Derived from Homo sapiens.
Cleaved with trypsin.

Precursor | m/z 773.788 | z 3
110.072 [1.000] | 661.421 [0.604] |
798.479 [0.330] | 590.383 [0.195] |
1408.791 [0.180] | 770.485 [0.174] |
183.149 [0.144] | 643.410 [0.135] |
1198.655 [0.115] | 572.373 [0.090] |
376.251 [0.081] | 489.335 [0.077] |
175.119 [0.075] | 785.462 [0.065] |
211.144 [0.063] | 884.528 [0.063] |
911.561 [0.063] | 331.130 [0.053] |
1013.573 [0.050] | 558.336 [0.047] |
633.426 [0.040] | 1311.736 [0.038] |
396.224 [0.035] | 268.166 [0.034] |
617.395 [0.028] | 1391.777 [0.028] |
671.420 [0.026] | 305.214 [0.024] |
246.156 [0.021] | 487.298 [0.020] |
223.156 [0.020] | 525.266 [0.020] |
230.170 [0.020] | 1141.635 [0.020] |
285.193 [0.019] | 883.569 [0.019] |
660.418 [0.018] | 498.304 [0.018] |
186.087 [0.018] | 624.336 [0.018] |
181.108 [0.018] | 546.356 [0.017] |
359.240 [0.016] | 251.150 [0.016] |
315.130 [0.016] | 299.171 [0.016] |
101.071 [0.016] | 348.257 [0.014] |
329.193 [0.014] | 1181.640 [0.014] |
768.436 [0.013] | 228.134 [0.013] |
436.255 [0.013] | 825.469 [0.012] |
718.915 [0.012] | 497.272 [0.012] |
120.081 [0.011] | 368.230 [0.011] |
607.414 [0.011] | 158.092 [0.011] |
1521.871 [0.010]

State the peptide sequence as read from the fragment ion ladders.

From precursor m/z 773.788 and charge 3+, the neutral mass comes to 2318.342 Da.

y ions in order from the C-terminus, measured from water plus a proton (19.018):
y1 175.119: +156.101 = R
y2 246.156: +71.037 = A
y3 359.240: +113.084 = L/I
y4 487.298: +128.058 = Q
y5 558.336: +71.038 = A
y6 671.420: +113.084 = L/I
y7 785.462: +114.042 = N
y8 884.528: +99.066 = V
y9 1013.573: +129.045 = E
y10 1141.635: +128.062 = Q
y11 1198.655: +57.020 = G
y12 1311.736: +113.081 = L/I
y13 1408.791: +97.055 = P
y14 1521.871: +113.080 = L/I
Subtracting the last y ion from MH+: 797.48 = a gap, not read here

b series, read from the N-terminus, starting from a proton (1.007):
b1 376.251: +375.244 = A with the terminal +304.21
b2 489.335: +113.084 = L/I
b3 590.383: +101.048 = T
b4 661.421: +71.038 = A
b5 798.479: +137.058 = H
b6 911.561: +113.082 = L/I

[TMTpro]-ALTAHLPLGQEVNLAQLAR is the matched peptide, and its calculated mass is 2318.340 Da. The steps do not tell L from I, so the letters chosen there are not shown by the ladders.

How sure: 99%
Labelled peaks:
- 101.07: Imm-Q
- 110.07: Imm-H
- 158.09: y1-NH3
- 175.12: y1
- 183.15: LP-CO internal
- 186.09: GQ internal
- 211.14: LP internal
- 223.16: HL-CO internal
- 228.13: NL internal
- 246.16: y2
- 251.15: HL internal
- 268.17: PLG internal
- 299.17: LGQ internal
- 305.21: intact tag
- 315.13: GQE internal
- 348.26: a1
- 359.24: y3
- 376.25: b1
- 396.22: PLGQ internal
- 487.30: y4
- 489.34: b2
- 525.27: PLGQE internal
- 558.34: y5
- 572.37: b3-H2O
- 590.38: b3
- 624.34: PLGQEV internal
- 633.43: a4
- 643.41: b4-H2O
- 661.42: b4
- 671.42: y6
- 768.44: y7-NH3
- 770.49: a5
- 785.46: y7
- 798.48: b5
- 883.57: a6
- 884.53: y8
- 911.56: b6
- 1013.57: y9
- 1141.64: y10
- 1198.66: y11
- 1311.74: y12
- 1408.79: y13
- 1521.87: y14